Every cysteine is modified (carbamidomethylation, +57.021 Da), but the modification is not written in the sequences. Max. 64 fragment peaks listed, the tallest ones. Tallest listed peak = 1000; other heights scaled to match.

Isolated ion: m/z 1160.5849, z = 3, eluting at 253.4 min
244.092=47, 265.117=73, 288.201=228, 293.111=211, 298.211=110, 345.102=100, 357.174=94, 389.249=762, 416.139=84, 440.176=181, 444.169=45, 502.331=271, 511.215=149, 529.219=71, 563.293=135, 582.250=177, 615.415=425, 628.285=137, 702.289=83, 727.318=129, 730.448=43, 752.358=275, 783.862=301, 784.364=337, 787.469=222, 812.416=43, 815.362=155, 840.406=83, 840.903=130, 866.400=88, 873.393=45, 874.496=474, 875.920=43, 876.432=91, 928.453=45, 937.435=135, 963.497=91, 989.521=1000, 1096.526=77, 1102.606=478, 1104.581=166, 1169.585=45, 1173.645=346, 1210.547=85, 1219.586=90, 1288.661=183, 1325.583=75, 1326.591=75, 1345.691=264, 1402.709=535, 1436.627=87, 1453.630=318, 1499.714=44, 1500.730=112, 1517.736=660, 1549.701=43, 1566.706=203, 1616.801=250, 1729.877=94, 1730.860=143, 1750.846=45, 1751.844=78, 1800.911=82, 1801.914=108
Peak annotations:
- y2, 288.201
- y3, 389.249
- y4, 502.331
- y5, 615.415
- y6, 730.448
- y7, 787.469
- y8, 874.496
- y9, 989.521
- y16, 1616.801
- y17, 1729.877
- y18, 1800.911
- b2, 293.111
- b3, 440.176
- b4, 511.215
- b5, 582.250
- b7, 752.358
- b8, 866.400
- b9, 937.435
- b11, 1210.547
- b12, 1325.583
- b13, 1453.630
- b14, 1566.706
- b16, 1750.846
- b14-17, 1549.701
- a2, 265.117
- internal DQ, 244.092
- internal IIA, 298.211
- internal DGGD, 345.102
- internal LDQ, 357.174
- b12 isotope, 1326.591
- b16 isotope, 1751.844
- y18 isotope, 1801.914
Top candidate: YEFAAGLNACLDQIIALIDGGDAVDSGDLLTIR
Confidence: 99%
Other contenders: n/a
Elemental formula: C152H243N39O52S
Calculated mass: 3478.7290 Da
Precursor error: +1.1 ppm
Matched intensity: 55%
Cleavages seen: 22 of 32
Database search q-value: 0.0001
Observed mass: 3478.733 Da
Residues whose order the peaks leave open: Y1-E2, G6-L7, C10-L11, I18-V24, I32-R33

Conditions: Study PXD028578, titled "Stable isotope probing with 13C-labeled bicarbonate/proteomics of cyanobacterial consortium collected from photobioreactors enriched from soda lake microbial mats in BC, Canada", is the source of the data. Sample conditions: organism: cyanobacterial consortium (Candidatus Phormidium alkaliphilum with heterotrophic bacteria); material: cell pellet; treatment: 13C-bicarbonate (2% 13C); setting: stirred photobioreactor, 16:8 h light:dark. Digestion protease: trypsin. The peptide ions were fragmented by HCD; the mass spectrometer was Q Exactive.